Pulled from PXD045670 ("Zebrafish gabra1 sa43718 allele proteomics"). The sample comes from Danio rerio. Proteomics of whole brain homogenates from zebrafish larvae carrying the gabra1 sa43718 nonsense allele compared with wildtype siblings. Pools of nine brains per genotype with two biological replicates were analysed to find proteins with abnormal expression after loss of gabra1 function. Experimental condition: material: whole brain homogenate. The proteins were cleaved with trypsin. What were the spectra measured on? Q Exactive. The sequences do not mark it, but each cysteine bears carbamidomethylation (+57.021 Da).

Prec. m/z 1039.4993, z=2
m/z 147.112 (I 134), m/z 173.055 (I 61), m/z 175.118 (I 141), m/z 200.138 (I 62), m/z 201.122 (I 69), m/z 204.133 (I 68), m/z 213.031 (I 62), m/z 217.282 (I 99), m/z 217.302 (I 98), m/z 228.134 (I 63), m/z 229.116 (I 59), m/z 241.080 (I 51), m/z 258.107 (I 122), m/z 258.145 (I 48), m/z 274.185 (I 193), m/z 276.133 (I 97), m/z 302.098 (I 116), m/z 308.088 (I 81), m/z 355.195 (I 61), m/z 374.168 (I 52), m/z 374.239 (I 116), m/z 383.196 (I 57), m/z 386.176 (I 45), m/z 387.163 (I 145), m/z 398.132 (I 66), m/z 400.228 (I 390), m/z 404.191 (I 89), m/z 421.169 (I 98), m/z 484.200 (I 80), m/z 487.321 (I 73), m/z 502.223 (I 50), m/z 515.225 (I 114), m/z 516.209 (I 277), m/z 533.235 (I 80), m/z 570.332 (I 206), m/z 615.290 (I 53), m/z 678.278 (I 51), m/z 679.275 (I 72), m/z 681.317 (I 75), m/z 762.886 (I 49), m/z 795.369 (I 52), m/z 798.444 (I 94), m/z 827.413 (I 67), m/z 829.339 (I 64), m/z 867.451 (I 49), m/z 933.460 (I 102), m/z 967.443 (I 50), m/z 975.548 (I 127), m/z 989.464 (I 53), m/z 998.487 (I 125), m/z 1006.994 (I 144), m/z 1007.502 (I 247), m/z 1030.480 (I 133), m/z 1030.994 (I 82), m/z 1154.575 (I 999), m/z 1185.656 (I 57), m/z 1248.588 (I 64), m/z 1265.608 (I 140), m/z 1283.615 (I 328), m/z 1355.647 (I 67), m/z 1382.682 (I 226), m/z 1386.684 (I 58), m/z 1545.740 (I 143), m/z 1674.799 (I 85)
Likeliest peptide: QFQEYVEPGSDLDAVPQR
Posterior probability: 0.99
PTMs: none
Theoretical neutral mass: 2076.9752 Da
Precursor mass error: +4.2 ppm
Explained intensity: 57%
Bond coverage: 10 of 17
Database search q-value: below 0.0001
Protein's organism: Danio rerio
Neutral mass: 2076.984 Da
Stretches of unproven order: Q1-F2, P8-D11, L12-D13, A14-V15, P16-Q17
Matched peaks: {"y1": 175.118, "y3": 400.228, "y5": 570.332, "y7": 798.444, "y11": 1154.575, "y12": 1283.615, "y13": 1382.682, "y14": 1545.740, "y15": 1674.799, "b2": 276.133, "b3": 404.191, "b4": 533.235, "b6": 795.369, "y12-18": 1265.608, "b3-18": 386.176, "b3-17": 387.163, "b4-18": 515.225, "b4-17": 516.209, "b5-18": 678.278, "b5-17": 679.275, "precursor-18^2+": 1030.480, "internal-VE-28": 201.122, "internal-VE": 229.116, "internal-QE": 258.107, "internal-QEY": 421.169}